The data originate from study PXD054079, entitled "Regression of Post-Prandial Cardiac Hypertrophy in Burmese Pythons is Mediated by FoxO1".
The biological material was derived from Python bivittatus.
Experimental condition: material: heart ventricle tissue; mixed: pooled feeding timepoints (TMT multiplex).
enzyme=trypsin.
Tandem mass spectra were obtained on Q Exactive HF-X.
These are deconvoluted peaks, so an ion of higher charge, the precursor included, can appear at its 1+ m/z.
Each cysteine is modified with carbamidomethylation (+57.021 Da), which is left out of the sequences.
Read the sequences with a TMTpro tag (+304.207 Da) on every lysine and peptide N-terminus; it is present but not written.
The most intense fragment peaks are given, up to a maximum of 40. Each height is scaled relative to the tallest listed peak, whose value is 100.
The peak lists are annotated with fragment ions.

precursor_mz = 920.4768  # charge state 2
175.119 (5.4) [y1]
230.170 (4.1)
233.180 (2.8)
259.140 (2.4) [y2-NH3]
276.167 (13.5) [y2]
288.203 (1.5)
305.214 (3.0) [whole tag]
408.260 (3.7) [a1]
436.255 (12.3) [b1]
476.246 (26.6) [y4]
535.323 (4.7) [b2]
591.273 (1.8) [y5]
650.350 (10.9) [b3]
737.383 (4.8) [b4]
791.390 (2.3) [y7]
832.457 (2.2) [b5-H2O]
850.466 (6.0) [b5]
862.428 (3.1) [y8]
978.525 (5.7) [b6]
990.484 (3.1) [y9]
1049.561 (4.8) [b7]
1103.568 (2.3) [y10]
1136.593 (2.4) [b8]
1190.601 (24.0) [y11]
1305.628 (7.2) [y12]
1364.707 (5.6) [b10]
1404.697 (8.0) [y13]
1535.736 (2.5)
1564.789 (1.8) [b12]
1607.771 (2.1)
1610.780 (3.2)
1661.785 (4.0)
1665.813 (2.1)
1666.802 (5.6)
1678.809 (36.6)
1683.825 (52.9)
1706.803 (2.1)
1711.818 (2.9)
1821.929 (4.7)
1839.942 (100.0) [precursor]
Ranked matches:
- MVDSLQASLDAETR (confidence 99%)
Elemental formula: C70[13C]7H131N19[15N]2O28S | Monoisotopic mass: 1838.9369 Da | Error: +1.2 ppm | Matched intensity: 68% | Protein: Myosin-6 (LOC103065347, A0A9F5JBQ6) | Location: 1567-1580 | Protein's organism: Python bivittatus | Stretches of unproven order: A11-E12